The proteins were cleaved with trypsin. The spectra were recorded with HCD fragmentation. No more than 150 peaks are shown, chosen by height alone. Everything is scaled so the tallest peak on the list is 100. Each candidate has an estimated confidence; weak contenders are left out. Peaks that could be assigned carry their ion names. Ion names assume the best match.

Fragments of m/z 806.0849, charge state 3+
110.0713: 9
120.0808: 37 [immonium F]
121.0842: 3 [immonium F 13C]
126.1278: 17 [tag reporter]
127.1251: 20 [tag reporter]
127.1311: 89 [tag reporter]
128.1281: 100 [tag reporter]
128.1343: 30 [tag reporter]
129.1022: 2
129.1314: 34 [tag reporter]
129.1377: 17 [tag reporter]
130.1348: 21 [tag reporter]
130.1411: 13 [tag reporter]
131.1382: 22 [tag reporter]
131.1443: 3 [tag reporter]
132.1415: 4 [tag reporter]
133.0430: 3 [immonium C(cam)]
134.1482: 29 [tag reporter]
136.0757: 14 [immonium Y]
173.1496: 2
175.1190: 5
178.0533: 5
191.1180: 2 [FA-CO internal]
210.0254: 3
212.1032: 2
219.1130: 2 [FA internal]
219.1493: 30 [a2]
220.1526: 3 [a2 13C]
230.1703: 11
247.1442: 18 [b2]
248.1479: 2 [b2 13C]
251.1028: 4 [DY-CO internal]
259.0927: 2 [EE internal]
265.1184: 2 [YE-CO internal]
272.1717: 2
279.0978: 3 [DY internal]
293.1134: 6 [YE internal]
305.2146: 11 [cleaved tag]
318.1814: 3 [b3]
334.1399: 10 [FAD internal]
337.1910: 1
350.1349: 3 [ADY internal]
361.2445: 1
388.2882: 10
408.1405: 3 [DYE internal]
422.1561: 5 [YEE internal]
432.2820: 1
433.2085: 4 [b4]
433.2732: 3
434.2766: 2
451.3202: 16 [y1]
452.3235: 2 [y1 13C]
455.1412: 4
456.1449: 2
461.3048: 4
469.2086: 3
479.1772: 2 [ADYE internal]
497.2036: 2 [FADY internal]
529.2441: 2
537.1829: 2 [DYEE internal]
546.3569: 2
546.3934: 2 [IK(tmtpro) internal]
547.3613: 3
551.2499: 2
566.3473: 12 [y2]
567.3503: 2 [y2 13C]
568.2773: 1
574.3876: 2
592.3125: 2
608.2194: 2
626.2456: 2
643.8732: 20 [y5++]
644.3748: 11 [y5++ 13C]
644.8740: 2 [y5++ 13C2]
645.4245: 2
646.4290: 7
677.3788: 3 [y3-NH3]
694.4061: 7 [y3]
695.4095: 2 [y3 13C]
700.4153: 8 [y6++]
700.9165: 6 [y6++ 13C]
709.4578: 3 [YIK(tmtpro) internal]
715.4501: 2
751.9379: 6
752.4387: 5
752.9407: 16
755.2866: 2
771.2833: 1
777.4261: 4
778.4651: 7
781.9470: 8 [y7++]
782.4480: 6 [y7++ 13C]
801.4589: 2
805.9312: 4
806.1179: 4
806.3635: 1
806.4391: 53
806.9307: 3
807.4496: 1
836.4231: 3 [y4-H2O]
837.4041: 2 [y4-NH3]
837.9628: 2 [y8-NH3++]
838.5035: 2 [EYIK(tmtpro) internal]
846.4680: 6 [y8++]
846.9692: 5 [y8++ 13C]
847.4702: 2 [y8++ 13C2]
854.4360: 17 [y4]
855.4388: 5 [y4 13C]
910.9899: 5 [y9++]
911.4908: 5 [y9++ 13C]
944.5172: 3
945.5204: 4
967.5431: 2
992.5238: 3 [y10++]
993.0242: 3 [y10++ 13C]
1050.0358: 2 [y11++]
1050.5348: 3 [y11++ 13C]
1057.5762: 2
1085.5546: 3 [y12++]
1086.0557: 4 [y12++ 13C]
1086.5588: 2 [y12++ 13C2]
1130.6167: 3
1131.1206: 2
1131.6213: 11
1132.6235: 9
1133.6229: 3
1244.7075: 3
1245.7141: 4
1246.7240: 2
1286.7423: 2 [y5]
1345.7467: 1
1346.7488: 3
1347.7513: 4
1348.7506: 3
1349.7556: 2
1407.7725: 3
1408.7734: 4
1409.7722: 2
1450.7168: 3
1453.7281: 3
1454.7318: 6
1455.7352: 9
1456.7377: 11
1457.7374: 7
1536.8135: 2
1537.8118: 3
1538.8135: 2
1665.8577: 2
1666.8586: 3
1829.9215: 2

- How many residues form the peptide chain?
  Peptide length = 14 residues.

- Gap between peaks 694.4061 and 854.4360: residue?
  The observed gap, 160.0299, agrees with the residue mass of cysteine (C) with carbamidomethylation, 160.0306.

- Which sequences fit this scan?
  VFADYEEYIK(tmtpro)C(cam)QDK(tmtpro)
Probability: 0.99

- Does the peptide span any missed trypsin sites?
  1 found, after K10.

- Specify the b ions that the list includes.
  b2, b3 and b4.

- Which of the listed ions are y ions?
  y1, y2, y3, y4, y5, y6, y7, y8, y9, y10, y11 and y12.